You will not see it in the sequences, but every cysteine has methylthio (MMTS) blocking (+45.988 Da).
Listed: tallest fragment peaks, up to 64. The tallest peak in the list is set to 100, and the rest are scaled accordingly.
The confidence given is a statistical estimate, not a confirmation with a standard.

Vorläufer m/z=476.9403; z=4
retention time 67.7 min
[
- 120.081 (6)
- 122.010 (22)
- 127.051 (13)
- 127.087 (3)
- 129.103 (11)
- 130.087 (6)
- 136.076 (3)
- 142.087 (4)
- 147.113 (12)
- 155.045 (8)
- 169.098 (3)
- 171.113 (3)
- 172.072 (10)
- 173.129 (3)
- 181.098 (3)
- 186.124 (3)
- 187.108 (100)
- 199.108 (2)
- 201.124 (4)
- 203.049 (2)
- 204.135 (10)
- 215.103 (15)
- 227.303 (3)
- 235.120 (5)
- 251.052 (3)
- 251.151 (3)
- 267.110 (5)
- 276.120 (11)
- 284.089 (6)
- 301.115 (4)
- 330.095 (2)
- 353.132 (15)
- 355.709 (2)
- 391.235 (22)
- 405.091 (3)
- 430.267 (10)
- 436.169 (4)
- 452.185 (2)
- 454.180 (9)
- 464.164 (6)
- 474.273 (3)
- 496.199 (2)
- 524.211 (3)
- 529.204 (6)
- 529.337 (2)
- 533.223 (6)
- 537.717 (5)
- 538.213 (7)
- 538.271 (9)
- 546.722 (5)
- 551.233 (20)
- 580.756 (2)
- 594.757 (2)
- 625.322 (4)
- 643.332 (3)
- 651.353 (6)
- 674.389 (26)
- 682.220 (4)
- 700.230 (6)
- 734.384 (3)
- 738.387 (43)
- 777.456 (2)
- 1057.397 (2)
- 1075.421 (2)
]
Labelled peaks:
129.103 y1-H2O
130.087 y1-NH3
147.113 y1
155.045 b2-NH3
171.113 int(PT-CO)
172.072 b2
181.098 int(PT-H2O)
186.124 y2-H2O
187.108 y2-NH3
199.108 int(PT)
204.135 y2
235.120 int(PH)
251.052 int(TC)
251.151 int(HI)
276.120 y5^2
284.089 b3-NH3
301.115 b3
353.132 y3
436.169 y4-H2O
454.180 y4
496.199 b9^2
533.223 y5-H2O
537.717 b10-H2O^2
538.213 b10-NH3^2
546.722 b10^2
551.233 y5
594.757 b11-NH3^2
643.332 int(PHIHGT)
682.220 y6-H2O
700.230 y6
Shortlist:
* GNECPHIHGTICPTCGK | 99%
Modifications: only the fixed ones
Monoisotopic mass: 1903.7330 Da
Error: -0.5 ppm
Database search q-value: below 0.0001
Measured neutral mass: 1903.732 Da
Residues whose order the peaks leave open: G1-N2, C4-G9

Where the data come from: The sample derives from Arabidopsis thaliana. Conditions of this sample: strain: Col-0; material: seedlings, 7-day-old; extract: streptavidin pull-down of biotinylated proteins, on-bead trypsin digest. Cleaved with trypsin. Precursors were fragmented using HCD; instrument: Orbitrap Exploris 480.